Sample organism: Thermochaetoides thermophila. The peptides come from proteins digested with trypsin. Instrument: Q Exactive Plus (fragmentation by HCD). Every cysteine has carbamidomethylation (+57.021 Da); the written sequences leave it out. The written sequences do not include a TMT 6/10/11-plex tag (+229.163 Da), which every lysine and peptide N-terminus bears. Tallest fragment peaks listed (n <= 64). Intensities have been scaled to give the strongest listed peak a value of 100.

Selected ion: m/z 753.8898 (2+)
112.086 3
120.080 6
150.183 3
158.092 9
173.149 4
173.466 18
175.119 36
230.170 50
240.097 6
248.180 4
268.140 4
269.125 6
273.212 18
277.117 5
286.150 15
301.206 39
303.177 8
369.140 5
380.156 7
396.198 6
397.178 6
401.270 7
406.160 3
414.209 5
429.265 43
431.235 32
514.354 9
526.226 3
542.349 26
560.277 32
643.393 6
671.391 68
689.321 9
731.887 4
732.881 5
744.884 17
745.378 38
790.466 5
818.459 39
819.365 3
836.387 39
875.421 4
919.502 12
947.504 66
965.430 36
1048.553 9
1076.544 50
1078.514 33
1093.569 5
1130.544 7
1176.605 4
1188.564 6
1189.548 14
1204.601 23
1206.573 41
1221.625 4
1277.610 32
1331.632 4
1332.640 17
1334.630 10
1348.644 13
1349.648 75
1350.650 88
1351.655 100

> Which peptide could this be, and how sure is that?
1. AQLEFEEQQR (0.99)

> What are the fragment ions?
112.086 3 imm R-NH3
120.080 6 imm F
150.183 3 unknown
158.092 9 y1-NH3
173.149 4 unknown
173.466 18 unknown
175.119 36 y1
230.170 50 cleaved tag
240.097 6 unknown
248.180 4 unknown
268.140 4 unknown
269.125 6 unknown
273.212 18 a1
277.117 5 EF internal
286.150 15 y2-NH3
301.206 39 b1
303.177 8 y2
369.140 5 unknown
380.156 7 unknown
396.198 6 unknown
397.178 6 unknown
401.270 7 a2
406.160 3 EFE internal
414.209 5 y3-NH3
429.265 43 b2
431.235 32 y3
514.354 9 a3
526.226 3 unknown
542.349 26 b3
560.277 32 y4
643.393 6 a4
671.391 68 b4
689.321 9 y5
731.887 4 unknown
732.881 5 unknown
744.884 17 p-H2O++
745.378 38 p-NH3++
790.466 5 a5
818.459 39 b5
819.365 3 y6-NH3
836.387 39 y6
875.421 4 unknown
919.502 12 a6
947.504 66 b6
965.430 36 y7
1048.553 9 a7
1076.544 50 b7
1078.514 33 y8
1093.569 5 unknown
1130.544 7 unknown
1176.605 4 a8
1188.564 6 y9-H2O
1189.548 14 y9-NH3
1204.601 23 b8
1206.573 41 y9
1221.625 4 unknown
1277.610 32 unknown
1331.632 4 unknown
1332.640 17 unknown
1334.630 10 unknown
1348.644 13 unknown
1349.648 75 unknown
1350.650 88 unknown
1351.655 100 unknown

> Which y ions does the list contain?
y1, y2, y3, y4, y5, y6, y7, y8 and y9.